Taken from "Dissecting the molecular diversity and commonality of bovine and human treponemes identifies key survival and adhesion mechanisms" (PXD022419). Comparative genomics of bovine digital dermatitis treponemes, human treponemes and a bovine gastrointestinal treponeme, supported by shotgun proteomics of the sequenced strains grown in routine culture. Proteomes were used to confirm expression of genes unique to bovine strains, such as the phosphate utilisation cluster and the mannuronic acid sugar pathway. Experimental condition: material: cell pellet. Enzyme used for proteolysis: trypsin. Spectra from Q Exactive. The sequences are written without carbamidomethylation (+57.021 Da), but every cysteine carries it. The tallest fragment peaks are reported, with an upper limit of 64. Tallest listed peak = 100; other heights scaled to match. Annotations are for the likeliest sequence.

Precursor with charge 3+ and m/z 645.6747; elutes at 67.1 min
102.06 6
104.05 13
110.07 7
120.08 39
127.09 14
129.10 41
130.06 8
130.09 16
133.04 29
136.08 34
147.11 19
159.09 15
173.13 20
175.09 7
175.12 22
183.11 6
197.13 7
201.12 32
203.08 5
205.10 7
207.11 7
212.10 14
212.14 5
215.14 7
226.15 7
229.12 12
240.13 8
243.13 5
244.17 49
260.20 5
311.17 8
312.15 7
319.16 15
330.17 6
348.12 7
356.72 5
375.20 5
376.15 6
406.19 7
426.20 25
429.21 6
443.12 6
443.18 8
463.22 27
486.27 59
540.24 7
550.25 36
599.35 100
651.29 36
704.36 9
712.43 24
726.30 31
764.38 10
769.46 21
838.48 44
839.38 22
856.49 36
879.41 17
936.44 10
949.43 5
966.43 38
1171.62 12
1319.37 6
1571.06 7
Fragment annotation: y(1) 147.11; y(3) 319.16; y(4) 406.19; y(5) 463.22; y(6) 550.25; y(7) 651.29; y(8) 764.38; y(9) 879.41; y(10) 966.43; b(4) 486.27; b(5) 599.35; b(6) 712.43; b(6)++ 356.72; b(7) 769.46; b(8) 856.49; b(11) 1171.62; y(1)-H2O 129.10; y(1)-NH3 130.09; b(2)-NH3++ 127.09; b(8)-H2O 838.48; SL-CO internal 173.13; SL-H2O internal 183.11; LT-H2O internal 197.13; SL internal 201.12; LT internal 215.14; DL internal 229.12; LTD-H2O internal 312.15; LTD internal 330.17
Peptide: RLTDLIGSLSDLTSGSGDK (secure)
Molecular formula: C80H139N23O32
Mass error: +3.4 ppm
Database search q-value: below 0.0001
Observed mass: 1934.002 Da
Stretches of unproven order: R1-D4, G17-D18